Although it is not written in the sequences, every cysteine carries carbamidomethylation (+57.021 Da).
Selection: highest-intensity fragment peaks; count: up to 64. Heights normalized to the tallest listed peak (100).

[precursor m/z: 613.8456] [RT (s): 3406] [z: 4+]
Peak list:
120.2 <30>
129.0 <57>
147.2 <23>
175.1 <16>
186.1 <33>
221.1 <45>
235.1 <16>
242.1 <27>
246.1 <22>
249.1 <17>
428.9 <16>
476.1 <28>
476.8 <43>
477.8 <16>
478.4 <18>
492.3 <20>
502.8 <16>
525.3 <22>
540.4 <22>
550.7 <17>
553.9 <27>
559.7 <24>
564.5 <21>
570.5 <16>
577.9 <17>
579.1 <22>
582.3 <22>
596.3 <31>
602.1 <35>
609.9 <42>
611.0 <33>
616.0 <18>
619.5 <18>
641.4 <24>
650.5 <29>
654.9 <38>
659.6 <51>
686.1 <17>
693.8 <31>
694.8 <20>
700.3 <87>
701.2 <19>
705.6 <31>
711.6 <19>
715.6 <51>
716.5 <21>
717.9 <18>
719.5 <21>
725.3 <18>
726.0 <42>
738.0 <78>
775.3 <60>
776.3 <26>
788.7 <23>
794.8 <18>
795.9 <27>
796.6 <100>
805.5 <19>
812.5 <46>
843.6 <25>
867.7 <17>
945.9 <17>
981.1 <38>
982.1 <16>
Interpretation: AGIIHAGVGKVSFDEQKLVENIK (prob. 99%)
Modified residues: none | Theoretical neutral mass: 2451.3486 Da | Error: +1.9 ppm | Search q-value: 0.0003 | Protein: Large ribosomal subunit protein uL1 (rplA, A9W8M1) | Protein's organism: Methylorubrum extorquens
Peak annotations: Imm-F (120.2) | b2+ (129.0) | y1+ (147.2) | b3+ (242.1) | b5+ (492.3) | y14+++ (559.7) | y5+ (602.1) | b13++ (619.5) | b20+++ (693.8) | y19+++ (700.3) | y6+ (715.6) | y6+ isotope (716.5) | b8+ (719.5) | y12++ (725.3) | y20+++ (738.0) | y13++ (775.3) | b16-H2O++ (796.6) | b16++ (805.5) | y7+ (843.6) | y15++ (867.7) | y17++ (945.9) | y18++ (981.1)

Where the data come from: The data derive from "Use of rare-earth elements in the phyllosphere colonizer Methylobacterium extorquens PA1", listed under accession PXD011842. Organism of origin: Methylorubrum extorquens PA1. Experimental condition: strain: PA1; material: bacterial cells. Cleavage enzyme: trypsin. Mass spectrometer: Orbitrap Fusion. Fragmentation method: HCD. MS2 resolution: low (0.5 m/z tolerance).